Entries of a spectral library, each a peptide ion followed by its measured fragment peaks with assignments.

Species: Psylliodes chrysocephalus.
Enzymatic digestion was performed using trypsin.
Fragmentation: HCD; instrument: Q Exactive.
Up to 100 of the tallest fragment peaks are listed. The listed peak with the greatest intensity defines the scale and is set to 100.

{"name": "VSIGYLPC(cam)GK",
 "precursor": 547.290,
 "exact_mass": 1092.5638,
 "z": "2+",
 "peak_list": [[83.57,3],[84.04,2],[84.08,6,"imm. K-NH3"],[86.10,100,"imm. L/I"],[101.07,5],[102.06,2],[104.05,4],[110.07,4],[120.08,14],[129.10,10,"y1-H2O"],[130.09,5,"y1-NH3"],[136.08,21,"imm. Y"],[141.10,9],[147.11,8,"y1"],[150.06,6],[157.10,2],[159.09,3],[159.11,18,"a2"],[169.10,11,"b2-H2O"],[169.13,7],[171.11,12,"internal IG"],[173.13,21,"internal SI-CO"],[175.12,9],[177.10,1],[183.11,2,"internal SI-H2O"],[183.15,2],[185.16,6],[187.11,23,"b2"],[187.14,2],[197.13,7],[199.11,7],[199.18,2],[200.14,2],[201.12,11,"internal SI"],[204.13,5,"y2"],[207.08,6],[207.11,4],[213.09,5],[213.16,6],[214.16,3],[215.14,4],[216.10,2],[217.14,3],[219.11,2],[221.09,3,"internal GY"],[228.13,2],[235.11,5],[242.15,55],[242.18,2],[243.13,3],[245.13,1],[249.16,13,"internal YL-CO"],[251.15,4],[258.09,7,"internal PC(cam)"],[258.14,6,"internal SIG"],[263.10,3],[265.15,4],[277.15,10,"internal YL"],[282.18,9,"b3-H2O"],[284.12,14],[285.16,4],[299.17,5],[306.15,13],[313.22,9],[315.11,2,"internal PC(cam)G"],[333.12,2],[334.18,7,"internal IGY"],[341.22,10],[360.15,7],[363.20,2],[364.17,5,"y3"],[370.25,2],[403.20,14],[424.74,4],[431.19,11],[443.21,4,"y4-H2O"],[454.24,1,"y8++"],[461.22,70,"y4"],[470.28,1],[477.23,9],[503.29,1],[530.26,2],[556.30,1],[561.34,2],[573.33,1],[574.30,14,"y5"],[605.25,3],[647.35,3],[652.35,3],[708.40,4],[718.33,7],[737.37,9,"y6"],[746.43,3],[794.39,36,"y7"],[817.41,9],[848.46,3],[894.47,8],[907.47,10,"y8"],[994.49,8,"y9"],[995.51,9]]}
Confidence: 99%

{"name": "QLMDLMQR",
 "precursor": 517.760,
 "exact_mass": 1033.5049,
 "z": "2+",
 "peak_list": [[72.08,21],[83.06,4],[84.05,9,"imm. Q-NH3"],[84.08,13],[86.10,82,"imm. L/I"],[101.07,9,"a1"],[102.06,5],[104.05,31,"imm. M"],[110.07,36],[120.08,7],[129.07,2],[129.10,25],[130.09,17],[133.04,4],[136.08,23],[143.12,6],[147.11,38],[157.13,5],[158.09,2,"y1-NH3"],[159.08,5],[159.09,2],[166.06,2],[171.11,3],[173.13,4],[175.12,17,"y1"],[181.10,2],[185.13,7],[187.14,2],[196.14,22],[197.13,24],[199.18,5],[201.12,7],[212.10,8],[213.09,2],[214.16,27,"a2"],[217.14,2],[224.14,17,"b2-H2O"],[225.12,5,"b2-NH3"],[231.10,6],[233.10,4],[241.08,4],[242.15,13,"b2"],[246.18,11],[247.08,9],[251.15,5],[254.15,6],[255.15,5],[258.15,4],[259.09,2],[260.20,6],[272.17,4],[277.15,2],[286.15,4,"y2-NH3"],[299.14,2],[303.18,13,"y2"],[308.17,5],[311.17,4],[316.17,2],[326.17,2],[356.16,6,"b3-NH3"],[381.22,11],[382.72,100],[395.72,4],[409.22,12],[421.75,4],[423.26,6],[425.18,2],[434.22,21,"y3"],[439.27,18],[440.25,2],[457.28,29],[459.25,2],[466.24,9],[470.20,5,"b4-H2O"],[471.19,10,"b4-NH3"],[481.28,3],[482.78,11],[508.75,51,"precursor-H2O++"],[509.25,22,"precursor-NH3++"],[536.34,7],[547.30,27,"y4"],[548.30,3],[551.33,5],[561.31,6],[570.36,5],[579.32,21],[583.29,2,"b5-H2O"],[588.31,7],[618.33,4],[627.38,44],[647.38,5],[662.33,27,"y5"],[664.40,8],[719.35,6],[764.44,21],[777.49,5],[790.42,15],[793.37,33,"y6"],[850.39,4],[889.49,5]]}
Confidence: 99%

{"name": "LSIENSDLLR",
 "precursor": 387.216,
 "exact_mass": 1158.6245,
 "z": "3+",
 "peak_list": [[80.64,1],[83.78,4],[84.05,2,"imm. E-H2O"],[84.08,4],[86.09,1],[86.10,100,"imm. L/I"],[87.06,7,"imm. N"],[88.04,11,"imm. D"],[96.82,2],[102.06,4,"imm. E"],[104.05,2],[116.07,2],[120.08,26],[129.10,7],[130.07,2],[130.09,2],[132.88,1],[136.08,5],[141.67,1],[143.12,2],[147.11,8],[155.12,2],[156.11,2],[157.06,6],[158.09,6,"y1-NH3"],[159.09,3],[170.06,26],[173.13,39,"a2"],[175.09,1],[175.12,48,"y1"],[175.14,2],[183.11,2,"b2-H2O"],[185.17,3],[187.09,15],[197.13,1],[199.18,3],[200.14,1],[201.12,29,"b2"],[201.15,7,"y3++"],[203.07,3,"internal SD"],[213.16,2],[215.14,6],[217.13,5],[226.08,2,"internal EN-H2O"],[229.12,2,"internal DL"],[233.16,12],[243.15,10],[244.09,1,"internal EN"],[244.17,2],[245.09,6],[245.13,2],[260.20,2],[261.16,5],[262.15,1],[268.09,1],[271.15,2],[271.18,7,"y2-NH3"],[272.17,2],[288.20,42,"y2"],[296.20,12,"b3-H2O"],[301.19,7],[302.18,1,"y5++"],[305.10,3],[309.17,1],[313.11,1],[313.66,4],[314.21,1,"b3"],[314.69,23],[330.17,5,"internal SIE"],[331.21,2],[340.16,2],[352.13,2],[357.17,1,"internal IEN"],[358.17,1],[364.67,5],[370.24,1],[400.26,3],[401.29,44,"y3"],[416.66,2],[417.24,5],[443.25,7,"b4"],[478.19,1],[498.31,2,"y4-H2O"],[513.34,15],[516.31,20,"y4"],[530.32,1],[531.33,12],[545.34,2],[587.28,18],[591.26,2],[603.34,5,"y5"],[628.37,4],[660.41,19],[699.37,2,"y6-H2O"],[700.37,2,"y6-NH3"],[717.38,2,"y6"],[811.39,3],[828.41,4,"y7-H2O"],[829.40,2,"y7-NH3"],[846.42,1,"y7"]]}
Confidence: 99%

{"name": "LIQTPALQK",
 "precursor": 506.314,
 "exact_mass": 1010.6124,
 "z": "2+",
 "peak_list": [[70.07,10,"imm. P"],[72.08,13],[83.77,2],[83.77,3],[84.05,7,"imm. Q-NH3"],[84.08,8,"imm. K-NH3"],[86.10,100,"imm. L/I"],[87.06,6],[101.07,16,"imm. Q"],[102.06,2],[104.05,5],[110.07,10],[120.08,8],[129.10,16,"y1-H2O"],[130.09,6,"y1-NH3"],[136.08,6],[143.12,7],[147.11,14,"y1"],[157.13,2],[158.09,2],[159.09,45],[166.05,2],[167.08,3],[169.06,2],[169.13,2],[175.09,2],[175.12,12],[185.09,3],[186.09,12],[187.09,9],[187.14,3],[197.13,2],[199.15,2],[199.18,95,"a2"],[199.20,2],[199.20,2],[201.12,2],[202.12,2,"internal QT-CO"],[211.14,2],[212.10,2,"internal QT-H2O"],[213.09,9],[215.14,9],[223.11,3],[227.18,30,"b2"],[228.13,2],[230.11,7,"internal QT"],[232.07,2],[233.16,2],[242.15,7,"internal IQ"],[244.11,2],[257.16,7,"y2-H2O"],[258.14,2,"y2-NH3"],[265.12,2],[275.17,5,"y2"],[276.17,2],[278.68,9,"y5++"],[294.18,19],[305.11,6],[341.17,3],[355.23,3,"b3"],[360.15,2],[375.22,2],[375.71,3],[381.18,2],[381.70,2],[384.22,12,"y7-H2O++"],[388.26,3,"y3"],[389.24,3],[393.68,2],[396.73,2],[397.23,2],[410.24,2,"internal PALQ"],[440.69,2],[442.24,6],[450.25,8],[489.27,2],[494.26,2],[508.23,2],[539.32,11,"y5-NH3"],[556.35,23,"y5"],[581.29,3],[596.32,3],[597.32,3],[612.30,2],[654.31,2],[657.39,15,"y6"],[697.35,2],[703.37,2],[711.33,11],[712.45,6],[725.36,3],[726.36,7],[750.40,2],[762.39,2],[767.44,4,"y7-H2O"],[768.43,14,"y7-NH3"],[784.41,2],[785.45,16,"y7"],[786.45,6],[826.50,2]]}
Confidence: 99%

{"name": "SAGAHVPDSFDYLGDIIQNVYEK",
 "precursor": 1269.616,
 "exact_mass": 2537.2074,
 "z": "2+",
 "peak_list": [[197.13,2,"internal VP"],[209.14,3,"internal HV-CO"],[223.98,2],[224.10,1],[237.13,5,"internal HV"],[240.10,2],[242.15,2,"internal IQ"],[243.11,3,"internal QN"],[257.12,2],[258.14,2,"y2-H2O"],[266.12,3,"internal GAH"],[276.16,3,"y2"],[293.11,2,"internal YE"],[308.17,2,"internal AHV"],[326.17,4],[342.18,2,"internal QNV"],[356.19,3,"internal IQN"],[365.19,3,"internal GAHV"],[368.15,1],[396.20,13,"a5"],[406.18,6,"b5-H2O"],[424.19,52,"b5"],[439.22,16,"y3"],[455.26,1,"internal IQNV"],[467.22,1],[477.26,2],[478.25,3],[484.25,2],[495.27,35,"a6"],[496.28,4],[499.30,4],[505.25,13,"b6-H2O"],[523.26,100,"b6"],[538.29,5,"y4"],[600.35,2],[620.31,1,"b7"],[624.27,1,"b12++"],[630.29,2],[652.33,9,"y5"],[735.34,6,"b8"],[758.35,1],[762.38,1,"y6-H2O"],[763.36,3,"y6-NH3"],[766.84,5,"b15++"],[780.39,11,"y6"],[790.38,2],[809.38,1],[822.37,2,"b9"],[823.38,3,"b16++"],[838.36,1],[893.47,8,"y7"],[903.44,1],[943.95,1,"b18++"],[944.43,1],[969.44,3,"b10"],[992.44,1],[1000.97,2,"b19++"],[1006.56,8,"y8"],[1008.48,2,"y17++"],[1010.40,3],[1050.51,4,"b20++"],[1058.02,2,"y18++"],[1084.47,7,"b11"],[1113.60,2],[1121.58,2,"y9"],[1123.50,2],[1126.55,5,"y19++"],[1143.58,1],[1162.56,1],[1178.61,9,"y10"],[1190.59,3],[1236.58,2],[1247.53,4,"b12"],[1260.61,5,"precursor-H2O++"],[1291.69,4,"y11"],[1360.62,6,"b13"],[1364.65,2],[1365.63,1],[1417.64,2,"b14"],[1454.75,9,"y12"],[1478.68,1],[1532.67,7,"b15"],[1569.78,3,"y13"],[1577.74,4],[1645.75,7,"b16"],[1716.84,2,"y14"],[1740.83,1,"b17-H2O"],[1758.84,8,"b17"],[1803.88,6,"y15"],[1804.86,4],[1869.88,2,"b18-NH3"],[1886.90,4,"b18"],[1918.91,2,"y16"],[1997.96,3,"y17-H2O"],[1998.95,5,"y17-NH3"],[2000.93,3,"b19"],[2015.95,62,"y17"],[2017.91,4],[2100.01,4,"b20"],[2115.04,5,"y18"]]}
Confidence: 99%